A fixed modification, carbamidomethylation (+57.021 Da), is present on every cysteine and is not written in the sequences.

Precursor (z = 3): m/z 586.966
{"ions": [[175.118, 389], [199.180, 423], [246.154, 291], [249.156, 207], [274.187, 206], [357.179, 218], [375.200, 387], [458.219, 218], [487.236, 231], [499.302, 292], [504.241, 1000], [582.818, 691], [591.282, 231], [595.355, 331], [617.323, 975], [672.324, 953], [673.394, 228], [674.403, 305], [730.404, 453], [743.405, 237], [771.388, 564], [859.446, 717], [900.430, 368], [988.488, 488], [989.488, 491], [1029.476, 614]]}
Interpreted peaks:
- 175.118: y1 +R
- 246.154: y2 +A
- 375.200: y3 +E
- 504.241: y4 +E
- 617.323: y5 +I
- 730.404: y6 +L
- 859.446: y7 +E
- 988.488: y8 +E
- 487.236: b4
- 672.324: b6 +GQ
- 771.388: b7 +V
- 900.430: b8 +E
- 1029.476: b9 +E
- 989.488: y8 13C
Interpretation: RLGCGQVEELIEEAR, probability 0.99
PTMs: only the fixed ones
Molecular formula: C72H123N23O26S
Share of listed intensity explained: 69%
Bond coverage: 10 of 14
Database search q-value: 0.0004
Neutral mass: 1757.876 Da
Order taken from the database: R1-C4, G5-Q6

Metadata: Sample source (organism): Arabidopsis thaliana. The study determines the structure and flexibility of the plant TPLATE endocytic complex by integrative structural approaches including crosslinking mass spectrometry. Protease for the digest: trypsin.